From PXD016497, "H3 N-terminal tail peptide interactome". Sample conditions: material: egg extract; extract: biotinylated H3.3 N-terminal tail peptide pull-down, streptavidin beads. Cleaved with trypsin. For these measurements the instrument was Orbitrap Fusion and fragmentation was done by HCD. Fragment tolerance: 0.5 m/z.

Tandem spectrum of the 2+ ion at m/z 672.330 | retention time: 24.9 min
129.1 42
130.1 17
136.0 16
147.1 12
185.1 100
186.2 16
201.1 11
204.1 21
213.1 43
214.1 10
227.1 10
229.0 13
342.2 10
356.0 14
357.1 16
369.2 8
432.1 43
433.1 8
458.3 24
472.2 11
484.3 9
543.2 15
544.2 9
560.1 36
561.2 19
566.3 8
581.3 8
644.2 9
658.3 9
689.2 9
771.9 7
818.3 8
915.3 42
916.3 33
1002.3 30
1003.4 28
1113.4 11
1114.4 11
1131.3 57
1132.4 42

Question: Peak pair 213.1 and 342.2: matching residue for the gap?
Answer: The separation is 129.1, consistent with glutamate (E) at residue mass 129.0.

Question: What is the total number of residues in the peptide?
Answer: A total of 12 residues.

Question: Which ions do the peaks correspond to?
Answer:
  204.1 y_2
  432.1 y_4
  560.1 y_5
  689.2 y_6
  818.3 y_7
  915.3 y_8
  458.3 y_8++
  1002.3 y_9
  1131.3 y_10
  566.3 y_10++
  213.1 b_2
  342.2 b_3
  543.2 y_5-NH3
  1113.4 y_10-H2O
  1114.4 y_10-NH3
  185.1 a_2
  433.1 y_4 isotope
  1132.4 y_10 isotope

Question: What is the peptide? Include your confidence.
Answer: LVESPEEQPMKG
Probability correct: 99%